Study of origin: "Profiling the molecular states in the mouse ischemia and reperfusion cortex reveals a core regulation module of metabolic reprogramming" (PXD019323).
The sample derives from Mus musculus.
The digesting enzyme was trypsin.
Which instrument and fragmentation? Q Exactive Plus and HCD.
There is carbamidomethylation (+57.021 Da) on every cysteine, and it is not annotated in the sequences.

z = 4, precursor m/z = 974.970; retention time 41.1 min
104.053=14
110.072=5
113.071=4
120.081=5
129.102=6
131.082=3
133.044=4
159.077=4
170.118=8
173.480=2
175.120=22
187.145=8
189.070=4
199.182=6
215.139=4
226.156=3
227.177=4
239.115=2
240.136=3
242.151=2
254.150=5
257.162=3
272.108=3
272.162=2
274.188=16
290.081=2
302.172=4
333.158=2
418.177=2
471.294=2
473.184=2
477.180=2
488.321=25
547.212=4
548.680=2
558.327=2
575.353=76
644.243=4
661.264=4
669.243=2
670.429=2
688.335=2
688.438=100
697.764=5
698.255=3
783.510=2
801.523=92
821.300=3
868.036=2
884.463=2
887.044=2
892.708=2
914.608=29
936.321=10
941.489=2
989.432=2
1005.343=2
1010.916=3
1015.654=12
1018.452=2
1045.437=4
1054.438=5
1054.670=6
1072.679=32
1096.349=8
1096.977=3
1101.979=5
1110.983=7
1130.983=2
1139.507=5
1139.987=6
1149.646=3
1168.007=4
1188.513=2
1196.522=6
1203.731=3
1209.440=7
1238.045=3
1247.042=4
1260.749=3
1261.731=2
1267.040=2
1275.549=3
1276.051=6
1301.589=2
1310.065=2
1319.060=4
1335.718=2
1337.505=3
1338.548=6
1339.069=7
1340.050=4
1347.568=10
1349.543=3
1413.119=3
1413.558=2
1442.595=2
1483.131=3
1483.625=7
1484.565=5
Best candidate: KECENCDCLQGFQLTHSLGGGTGSGMGTLLISK[+86.0368]VR
How sure: 0.90
Lower-ranked matches: none close
Chemical formula: C161H266N48O56S4 | Matched intensity: 86% | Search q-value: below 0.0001 | Protein's organism: Mus musculus
Peak assignments: imm(M) = 104.053 | imm(H) = 110.072 | imm(F) = 120.081 | int GT-CO = 131.082 | imm(C(cam)) = 133.044 | int GT = 159.077 | y1 = 175.120 | int LT-CO = 187.145 | int GM = 189.070 | int LL-CO = 199.182 | int LT = 215.139 | int LL = 227.177 | int TH = 239.115 | b2-H2O = 240.136 | int LQ = 242.151 | int GTL-H2O = 254.150 | y2-NH3 = 257.162 | int GTL = 272.162 | y2 = 274.188 | int EC = 290.081 | int SK[+86.0368] = 302.172 | int QGF = 333.158 | b3 = 418.177 | y3-NH3 = 471.294 | y3 = 488.321 | b8(2+) = 548.680 | y4-NH3 = 558.327 | y4 = 575.353 | b5-NH3 = 644.243 | b5 = 661.264 | b10(2+) = 669.243 | y5-H2O = 670.429 | y5 = 688.438 | b11(2+) = 697.764 | y6-H2O = 783.510 | y6 = 801.523 | b6 = 821.300 | y7 = 914.608 | b7 = 936.321 | b16(2+) = 1010.916 | y8 = 1015.654 | b17-H2O(2+) = 1045.437 | b17(2+) = 1054.438 | y9-H2O = 1054.670 | y9 = 1072.679 | b8 = 1096.349 | b18-H2O(2+) = 1101.979 | b18(2+) = 1110.983 | b19-NH3(2+) = 1130.983 | b20(2+) = 1168.007 | b21(2+) = 1196.522 | y10 = 1203.731 | b9 = 1209.440 | b22-H2O(2+) = 1238.045 | b22(2+) = 1247.042 | y11 = 1260.749 | b23-NH3(2+) = 1267.040 | b23(2+) = 1275.549 | b23(2+) 13C = 1276.051 | b24-H2O(2+) = 1310.065 | b24(2+) = 1319.060 | y26-H2O(2+) = 1335.718 | b10 = 1337.505 | b25-NH3(2+) = 1339.069 | b25(2+) = 1347.568 | b28-H2O(2+) = 1483.131 | b28-NH3(2+) = 1483.625